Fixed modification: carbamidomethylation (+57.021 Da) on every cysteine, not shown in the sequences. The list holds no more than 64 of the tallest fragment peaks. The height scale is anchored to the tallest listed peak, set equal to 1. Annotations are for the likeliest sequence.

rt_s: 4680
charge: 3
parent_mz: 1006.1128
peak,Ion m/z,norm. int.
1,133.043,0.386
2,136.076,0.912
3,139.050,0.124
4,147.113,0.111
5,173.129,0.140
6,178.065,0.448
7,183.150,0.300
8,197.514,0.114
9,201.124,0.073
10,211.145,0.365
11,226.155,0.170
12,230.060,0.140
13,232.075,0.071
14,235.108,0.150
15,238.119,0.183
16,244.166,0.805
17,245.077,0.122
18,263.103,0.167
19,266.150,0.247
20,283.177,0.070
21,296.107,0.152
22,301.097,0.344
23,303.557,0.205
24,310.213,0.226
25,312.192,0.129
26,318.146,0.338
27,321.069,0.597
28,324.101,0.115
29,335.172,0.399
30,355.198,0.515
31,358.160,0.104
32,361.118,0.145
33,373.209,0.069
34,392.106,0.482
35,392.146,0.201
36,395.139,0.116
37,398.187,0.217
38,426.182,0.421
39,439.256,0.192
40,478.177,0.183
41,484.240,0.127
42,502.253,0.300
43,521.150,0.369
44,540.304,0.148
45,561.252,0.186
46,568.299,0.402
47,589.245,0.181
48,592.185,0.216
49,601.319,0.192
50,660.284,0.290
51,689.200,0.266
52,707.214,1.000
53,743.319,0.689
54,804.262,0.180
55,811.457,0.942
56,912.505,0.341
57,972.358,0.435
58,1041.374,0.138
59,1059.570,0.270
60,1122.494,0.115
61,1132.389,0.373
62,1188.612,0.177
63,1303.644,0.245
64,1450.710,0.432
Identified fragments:
133.04  a1
136.08  immonium Y
147.11  y1
173.13  TV-CO internal
183.15  PL-CO internal
201.12  TV internal
211.15  PL internal
226.16  y2-H2O
232.08  CA internal
235.11  YA internal
244.17  y2
245.08  DQ[Deamidated] internal
263.10  FD internal
266.15  PPA internal
296.11  CY-CO internal
310.21  PLV internal
312.19  TPL internal
321.07  b2
324.10  CY internal
355.20  y3-H2O
358.16  VEE internal
361.12  CAE internal
373.21  y3
392.11  b3
392.15  FDQ[Deamidated] internal
395.14  ACY internal
426.18  PPAC internal
439.26  PLVE internal
484.24  y4-H2O
502.25  y4
521.15  b4
568.30  PLVEE internal
589.25  PPACY internal
592.19  b5
601.32  y5
660.28  PPACYA internal
689.20  b6-H2O
707.21  b6
804.26  b7
811.46  y7
912.51  y8
972.36  b9
1059.57  y9
1132.39  b10
1188.61  y10
1303.64  y11
1450.71  y12
Top candidate: CCAEADPPACYATVFDQ[Deamidated]FTPLVEEPK (99%)
Mods: deamidation on Q17
Chemical formula: C132H194N30O45S3
Calculated monoisotopic mass: 3015.2976 Da
Error: +6.3 ppm
Explained intensity: 78%
Bonds covered: 19 of 25
From protein: Albumin (ALB, A0A3Q2I2E9)
Position in protein: 420-445
Organism: Equus caballus
Observed mass: 3015.317 Da
Residues the ladder does not order: P8-A9, Y11-V14, P20-L21

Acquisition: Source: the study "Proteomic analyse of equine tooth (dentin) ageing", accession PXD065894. This sample is of Equus caballus origin. Dentin powder decalcified with EDTA, then guanidine hydrochloride extraction, dialysis, trypsin digestion, C18 ZipTip desalting; nano-LC C18 90 min gradient, Q Exactive HF DDA top16 HCD, label-free quantification. The sample: material: dentin. Peptides were generated by digestion with trypsin. Analysis was carried out on Q Exactive HF.